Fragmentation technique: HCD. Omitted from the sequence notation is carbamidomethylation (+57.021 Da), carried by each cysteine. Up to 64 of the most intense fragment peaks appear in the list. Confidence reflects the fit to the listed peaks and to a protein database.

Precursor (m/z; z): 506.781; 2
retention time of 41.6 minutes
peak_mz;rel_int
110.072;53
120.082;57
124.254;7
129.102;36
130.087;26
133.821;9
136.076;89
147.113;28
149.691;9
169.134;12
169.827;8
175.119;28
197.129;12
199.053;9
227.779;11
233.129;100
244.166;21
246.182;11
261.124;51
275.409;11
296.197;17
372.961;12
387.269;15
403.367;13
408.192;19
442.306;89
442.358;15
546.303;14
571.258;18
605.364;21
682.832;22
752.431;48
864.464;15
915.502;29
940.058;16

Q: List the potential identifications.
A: PYFYPVVK (0.99)

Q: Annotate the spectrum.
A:
mz,ion
120.082,imm F
129.102,y1-H2O+
130.087,y1-NH3+
136.076,imm Y
147.113,y1+
169.134,int PV-CO
197.129,int PV
233.129,a2+
246.182,y2+
261.124,b2+
296.197,int PVV
408.192,b3+
442.306,y4+
571.258,b4+
605.364,y5+
752.431,y6+
915.502,y7+

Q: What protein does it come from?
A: Casein kinase II subunit alpha' (CSNK2A2, P19784), residues 323 to 330.

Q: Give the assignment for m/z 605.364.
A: m/z 605.364: y5+, the last 5 residues (YPVVK), charge 1+.